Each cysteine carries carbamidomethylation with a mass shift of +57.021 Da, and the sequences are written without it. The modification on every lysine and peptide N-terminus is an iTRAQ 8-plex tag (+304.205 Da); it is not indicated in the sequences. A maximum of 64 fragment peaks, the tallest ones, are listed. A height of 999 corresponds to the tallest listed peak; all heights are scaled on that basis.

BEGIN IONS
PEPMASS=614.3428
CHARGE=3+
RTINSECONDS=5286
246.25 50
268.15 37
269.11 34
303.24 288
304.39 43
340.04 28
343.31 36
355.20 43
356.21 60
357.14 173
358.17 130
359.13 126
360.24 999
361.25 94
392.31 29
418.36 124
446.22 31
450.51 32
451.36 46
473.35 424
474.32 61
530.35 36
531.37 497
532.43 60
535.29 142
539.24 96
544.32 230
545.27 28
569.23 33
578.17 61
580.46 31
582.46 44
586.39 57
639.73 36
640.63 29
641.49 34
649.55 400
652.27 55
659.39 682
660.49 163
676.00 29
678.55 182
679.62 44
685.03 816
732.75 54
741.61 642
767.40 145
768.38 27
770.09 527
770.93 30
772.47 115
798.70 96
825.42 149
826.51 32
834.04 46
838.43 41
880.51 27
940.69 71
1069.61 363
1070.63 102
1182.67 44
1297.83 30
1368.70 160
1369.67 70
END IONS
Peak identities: y2 +AR at 246.25, y3 +G at 303.24, y4 +G at 360.24, y5 +I at 473.35, y6 +A at 544.32, y7 +D at 659.39, y8 +I at 772.47, y9 2+ +E at 451.36, y11 2+ +FD at 582.46, b1 +L at 418.36, b2 +I at 531.37, b3 +F at 678.55, b5 +FD at 940.69, b6 +E at 1069.61, b6 2+ at 535.29, b7 +I at 1182.67, b8 +D at 1297.83, b8 2+ at 649.55, b9 +A at 1368.70, b9 2+ at 685.03, b10 2+ +I at 741.61, b11 2+ +G at 770.09, b12 2+ +G at 798.70, b13 2+ +A at 834.04, b9-H2O 2+ at 676.00, b4 or b13-H2O 2+ at 825.42, y4 iso1 at 361.25, y5 iso1 at 474.32, b2 iso1 at 532.43, y6 iso1 at 545.27, b3 iso1 at 679.62, b6 iso1 at 1070.63, b9 iso1 at 1369.67
Rank 1: LIFFDEIDAIGGAR
Probability: 99%
Modifications: only the fixed ones
Bonds covered: 12 of 13
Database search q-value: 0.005
Protein match: 26S proteasome regulatory subunit 7 (Psmc2, Q63347)
Position in protein: 271-284
Precursor neutral mass: 1840.007 Da

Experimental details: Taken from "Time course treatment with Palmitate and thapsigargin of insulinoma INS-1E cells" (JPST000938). The biological material was derived from Rattus rattus. Sample details: material: INS-1E insulinoma cells; strain: INS-1E. The proteins were cleaved with trypsin. Fragment spectra were generated by CID and measured on LTQ Orbitrap Velos. Fragments were measured at unit resolution, so match them within 0.5 m/z.